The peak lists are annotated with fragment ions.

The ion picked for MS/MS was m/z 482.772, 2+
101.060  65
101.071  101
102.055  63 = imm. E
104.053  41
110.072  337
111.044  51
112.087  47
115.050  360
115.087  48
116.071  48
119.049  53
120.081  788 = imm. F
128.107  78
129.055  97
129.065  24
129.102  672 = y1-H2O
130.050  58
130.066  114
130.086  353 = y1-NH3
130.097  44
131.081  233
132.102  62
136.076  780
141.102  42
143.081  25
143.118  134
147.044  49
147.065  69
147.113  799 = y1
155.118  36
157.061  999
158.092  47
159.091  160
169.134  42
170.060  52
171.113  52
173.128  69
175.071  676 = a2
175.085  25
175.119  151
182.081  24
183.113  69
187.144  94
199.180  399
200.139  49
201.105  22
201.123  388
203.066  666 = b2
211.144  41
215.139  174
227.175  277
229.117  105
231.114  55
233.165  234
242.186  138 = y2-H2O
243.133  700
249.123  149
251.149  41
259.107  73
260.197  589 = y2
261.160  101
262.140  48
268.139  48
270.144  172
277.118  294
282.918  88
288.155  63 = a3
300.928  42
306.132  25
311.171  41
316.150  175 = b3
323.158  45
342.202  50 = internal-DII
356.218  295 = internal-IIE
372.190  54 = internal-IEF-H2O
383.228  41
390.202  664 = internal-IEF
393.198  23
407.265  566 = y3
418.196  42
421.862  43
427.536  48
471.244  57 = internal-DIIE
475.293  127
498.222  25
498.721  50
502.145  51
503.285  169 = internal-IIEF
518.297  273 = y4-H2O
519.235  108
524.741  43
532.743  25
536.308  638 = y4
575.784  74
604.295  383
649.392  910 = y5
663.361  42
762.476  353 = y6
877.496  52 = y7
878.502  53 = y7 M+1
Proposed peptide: SDIIEFLK (99%)
Mods: none | Chemical formula: C45H73N9O14 | Calculated monoisotopic mass: 963.5277 Da | Cleavages seen: 7 of 7 | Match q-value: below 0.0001 | From protein: E3 ubiquitin-protein ligase UBR1 (Ubr1, Q9VX91) | Location: 36-43 | Species: Drosophila melanogaster | Neutral mass: 963.529 Da

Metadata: The origin of the sample is Drosophila melanogaster. Digestion of the proteins employed trypsin. Peptides were fragmented with HCD and the spectra were recorded on Q Exactive.